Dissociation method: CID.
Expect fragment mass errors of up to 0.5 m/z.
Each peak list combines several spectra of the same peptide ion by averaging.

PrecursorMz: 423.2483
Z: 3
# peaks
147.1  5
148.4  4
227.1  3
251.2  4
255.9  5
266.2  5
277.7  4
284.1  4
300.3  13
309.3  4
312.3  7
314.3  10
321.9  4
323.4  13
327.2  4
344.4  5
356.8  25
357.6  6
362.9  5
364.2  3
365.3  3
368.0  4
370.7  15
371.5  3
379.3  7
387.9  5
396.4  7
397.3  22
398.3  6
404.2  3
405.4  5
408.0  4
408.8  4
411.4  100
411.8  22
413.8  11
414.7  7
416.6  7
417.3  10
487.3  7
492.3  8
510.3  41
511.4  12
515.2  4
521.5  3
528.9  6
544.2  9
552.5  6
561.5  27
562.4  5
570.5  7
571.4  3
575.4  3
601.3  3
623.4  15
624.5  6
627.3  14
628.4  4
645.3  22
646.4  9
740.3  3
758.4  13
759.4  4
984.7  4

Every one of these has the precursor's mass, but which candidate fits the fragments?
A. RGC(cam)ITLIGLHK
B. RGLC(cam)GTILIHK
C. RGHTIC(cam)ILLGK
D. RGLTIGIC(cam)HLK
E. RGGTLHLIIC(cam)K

B fits best. Count the b and y ions that match: 8 for A, 18 for B, 5 for C, 5 for D and 5 for E.

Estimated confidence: 99%
Assignments:
  147.1 y(1)
  284.1 y(2)
  312.3 y(5)(2+)
  314.3 b(6)-H2O(2+)
  323.4 b(6)(2+)
  327.2 b(3)
  362.9 y(6)(2+)
  370.7 b(7)-H2O(2+)
  397.3 y(3)
  398.3 y(3) iso1
  417.3 prec-H2O(3+)
  487.3 b(4)
  492.3 y(4)-H2O
  510.3 y(4)
  511.4 y(4) iso1
  544.2 b(5)
  561.5 b(10)(2+)
  623.4 y(5)
  624.5 y(5) iso1
  627.3 b(6)-H2O
  628.4 b(6)-H2O iso1
  645.3 b(6)
  646.4 b(6) iso1
  758.4 b(7)
  759.4 b(7) iso1
  984.7 b(9)